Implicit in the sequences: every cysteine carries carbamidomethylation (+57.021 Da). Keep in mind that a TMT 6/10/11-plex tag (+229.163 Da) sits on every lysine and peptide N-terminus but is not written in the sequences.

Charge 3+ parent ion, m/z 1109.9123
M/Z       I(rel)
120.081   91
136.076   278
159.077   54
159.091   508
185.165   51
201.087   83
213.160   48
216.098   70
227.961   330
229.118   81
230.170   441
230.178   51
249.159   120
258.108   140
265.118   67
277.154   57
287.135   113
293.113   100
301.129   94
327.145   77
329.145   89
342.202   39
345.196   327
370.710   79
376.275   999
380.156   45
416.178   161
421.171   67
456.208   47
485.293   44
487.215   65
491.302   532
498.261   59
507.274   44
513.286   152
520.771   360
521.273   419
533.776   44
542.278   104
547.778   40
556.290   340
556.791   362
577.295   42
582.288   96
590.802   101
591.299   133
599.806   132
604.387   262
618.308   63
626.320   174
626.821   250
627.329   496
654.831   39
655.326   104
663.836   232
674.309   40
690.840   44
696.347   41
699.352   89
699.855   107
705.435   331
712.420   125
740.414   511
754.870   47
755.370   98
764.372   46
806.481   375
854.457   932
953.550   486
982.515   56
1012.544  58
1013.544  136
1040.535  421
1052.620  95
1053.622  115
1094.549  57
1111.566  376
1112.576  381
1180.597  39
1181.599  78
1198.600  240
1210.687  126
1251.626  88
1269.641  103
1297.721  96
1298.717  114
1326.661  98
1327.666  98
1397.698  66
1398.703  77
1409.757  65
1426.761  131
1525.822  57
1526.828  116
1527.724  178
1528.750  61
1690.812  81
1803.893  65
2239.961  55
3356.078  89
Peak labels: 120.08: imm(F), 136.08: imm(Y), 159.08: int AS, 159.09: imm(W), 185.17: int IV-CO, 201.09: int AE, 213.16: int IV, 216.10: int SAG, 229.12: int VE, 230.17: cleaved tag, 249.16: int YI-CO, 258.11: int GAE, 265.12: int EY-CO, 277.15: int YI, 287.14: int ASAG, 293.11: int EY, 301.13: int NW, 329.15: int AGAE, 342.20: int IVE, 345.20: b1, 376.28: y1, 421.17: int GAEY, 485.29: a3, 491.30: y2, 513.29: b3, 604.39: y3, 627.33: b4, 696.35: int PANINW, 705.44: y4, 712.42: a5, 740.41: b5, 806.48: y5, 854.46: b6, 953.55: y6, 1012.54: a7, 1040.54: b7, 1052.62: y7, 1053.62: y7 M+1, 1094.55: b8-NH3, 1111.57: b8, 1112.58: b8 M+1, 1180.60: b9-H2O, 1198.60: b9, 1210.69: y9, 1251.63: b10-H2O, 1269.64: b10, 1297.72: y10, 1298.72: y10 M+1, 1326.66: b11, 1327.67: b11 M+1, 1397.70: b12, 1398.70: b12 M+1, 1426.76: y11, 1525.82: y12
Ranking:
  DPANINWASAGAEYIVESTGVFTTIDK (0.99)
PTMs: only the fixed ones
Elemental formula: C144[13C]8H233N33[15N]2O48
Calculated mass: 3326.7076 Da
Bonds covered: 22 of 26
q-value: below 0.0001
Protein match: Glyceraldehyde-3-phosphate dehydrogenase 2 (Gapdh2, P07487)
Residues: 78-104
Organism: Drosophila melanogaster
Order not shown by the fragments: P2-A3, E13-I15, T19-G20

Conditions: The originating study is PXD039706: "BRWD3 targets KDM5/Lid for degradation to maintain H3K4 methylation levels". Sample: Drosophila melanogaster. Experimental condition: material: embryos; time: 18-24 h after egg laying; extract: anti-HA immunoprecipitation; mixed conditions: BRWD3-HA IP and Oregon-R control IP, 3 replicates each. The digesting enzyme was trypsin. The measurements used Orbitrap Fusion as the mass spectrometer and HCD for fragmentation.